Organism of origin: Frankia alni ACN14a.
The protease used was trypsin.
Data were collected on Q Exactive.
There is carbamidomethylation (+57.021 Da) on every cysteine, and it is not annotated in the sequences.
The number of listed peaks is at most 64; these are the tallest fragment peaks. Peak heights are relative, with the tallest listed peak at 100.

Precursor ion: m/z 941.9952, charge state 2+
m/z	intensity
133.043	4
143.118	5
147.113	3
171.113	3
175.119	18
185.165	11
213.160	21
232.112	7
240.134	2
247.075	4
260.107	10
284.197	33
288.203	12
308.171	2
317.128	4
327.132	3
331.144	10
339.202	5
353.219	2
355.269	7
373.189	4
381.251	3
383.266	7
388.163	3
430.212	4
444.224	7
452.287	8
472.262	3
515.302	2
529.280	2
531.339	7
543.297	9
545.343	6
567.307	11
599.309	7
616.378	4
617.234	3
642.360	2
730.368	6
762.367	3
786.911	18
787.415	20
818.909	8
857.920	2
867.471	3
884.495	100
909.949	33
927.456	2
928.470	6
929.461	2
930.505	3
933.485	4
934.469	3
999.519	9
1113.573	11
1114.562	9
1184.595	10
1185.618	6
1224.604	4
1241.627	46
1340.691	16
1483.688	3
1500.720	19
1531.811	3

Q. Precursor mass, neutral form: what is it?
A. Mass (neutral) 1881.976 Da, computed as (m/z − 1.00728) × 2.

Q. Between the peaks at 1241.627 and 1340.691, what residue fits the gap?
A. The residue mass of valine (V) is 99.068, which matches the gap of 99.064.

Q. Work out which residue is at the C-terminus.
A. Arginine [R].

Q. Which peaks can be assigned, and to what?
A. 133.043 [immonium C(cam)] | 143.118 [int VA-CO] | 171.113 [int VA] | 175.119 [y1] | 185.165 [a2] | 213.160 [b2] | 232.112 [int VC-CO] | 260.107 [int VC] | 284.197 [b3] | 288.203 [y2] | 317.128 [int CVG] | 327.132 [int NDP] | 331.144 [int AVC] | 355.269 [a4] | 383.266 [b4] | 388.163 [int CVGA] | 430.212 [int VAVC] | 515.302 [a5] | 543.297 [b5] | 545.343 [y5] | 616.378 [y6] | 642.360 [b6] | 867.471 [y9-NH3] | 884.495 [y9] | 933.485 [prec-NH3++] | 999.519 [y10] | 1113.573 [y11] | 1184.595 [y12] | 1224.604 [y13-NH3] | 1241.627 [y13] | 1340.691 [y14] | 1483.688 [y15-NH3] | 1500.720 [y15]

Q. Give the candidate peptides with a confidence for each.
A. LVAVCVGANDPGNAGTVIR (confident, 99%)

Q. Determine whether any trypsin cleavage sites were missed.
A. Missed cleavages: none.